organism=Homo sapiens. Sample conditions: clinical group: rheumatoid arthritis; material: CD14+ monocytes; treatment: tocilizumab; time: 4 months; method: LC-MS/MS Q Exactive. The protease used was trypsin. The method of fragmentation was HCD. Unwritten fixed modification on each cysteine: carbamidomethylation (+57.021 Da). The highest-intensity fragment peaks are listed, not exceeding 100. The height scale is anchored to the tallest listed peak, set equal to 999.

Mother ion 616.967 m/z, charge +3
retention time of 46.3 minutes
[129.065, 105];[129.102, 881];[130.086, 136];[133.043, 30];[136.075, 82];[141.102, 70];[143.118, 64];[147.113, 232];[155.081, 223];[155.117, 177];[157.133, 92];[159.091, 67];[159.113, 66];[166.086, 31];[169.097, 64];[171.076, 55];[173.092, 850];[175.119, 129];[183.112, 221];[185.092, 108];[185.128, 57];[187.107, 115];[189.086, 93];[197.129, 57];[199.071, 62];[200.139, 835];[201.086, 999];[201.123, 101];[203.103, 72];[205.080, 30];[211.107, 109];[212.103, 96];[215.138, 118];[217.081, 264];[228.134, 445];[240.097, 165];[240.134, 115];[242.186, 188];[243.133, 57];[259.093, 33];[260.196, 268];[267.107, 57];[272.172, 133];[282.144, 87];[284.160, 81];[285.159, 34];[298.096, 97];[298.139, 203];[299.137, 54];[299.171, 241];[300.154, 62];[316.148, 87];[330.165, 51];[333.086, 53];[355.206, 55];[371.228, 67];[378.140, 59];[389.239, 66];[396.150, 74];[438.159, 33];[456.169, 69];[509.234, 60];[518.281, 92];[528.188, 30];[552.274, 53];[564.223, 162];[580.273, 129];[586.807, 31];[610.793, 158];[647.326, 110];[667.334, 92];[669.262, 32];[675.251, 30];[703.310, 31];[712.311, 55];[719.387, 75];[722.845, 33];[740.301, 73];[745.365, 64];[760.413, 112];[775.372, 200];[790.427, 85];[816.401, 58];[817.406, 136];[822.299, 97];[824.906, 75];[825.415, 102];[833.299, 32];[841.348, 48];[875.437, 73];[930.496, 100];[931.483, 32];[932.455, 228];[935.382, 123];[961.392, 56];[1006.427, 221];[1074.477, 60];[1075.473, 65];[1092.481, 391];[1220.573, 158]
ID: AEVSELKCGDLEEELK [0.99]
Calculated mass: 1847.8823 Da; Matched intensity: 47%; Bonds covered: 13 of 15; From protein: Tropomyosin alpha-4 chain (TPM4, P67936); Organism: Homo sapiens; Neutral mass: 1847.879 Da; Order not fixed by the main ion series: A1-E2, S4-E5
Matched peaks: y1 = 147.11, y2 = 260.20, y3 = 389.24, y4 = 518.28, y5 = 647.33, y6 = 760.41, y7 = 875.44, y8 = 932.46, y9 = 1092.48, y10 = 1220.57, y10 2+ = 610.79, y11 2+ = 667.33, y13 2+ = 775.37, y14 2+ = 824.91, b2 = 201.09, b3 = 300.15, y1-H2O = 129.10, y1-NH3 = 130.09, y2-H2O = 242.19, y3-H2O = 371.23, y9-H2O = 1074.48, y12-H2O 2+ = 722.85, y14-NH3 2+ = 816.40, b3-H2O = 282.14, a2 = 173.09, internal-EVS-H2O = 298.14, internal-EVS = 316.15, internal-SEL = 330.17, internal-CGD = 333.09, immonium C(cam) = 133.04, y14 2+ M+1 = 825.42, y9-H2O M+1 = 1075.47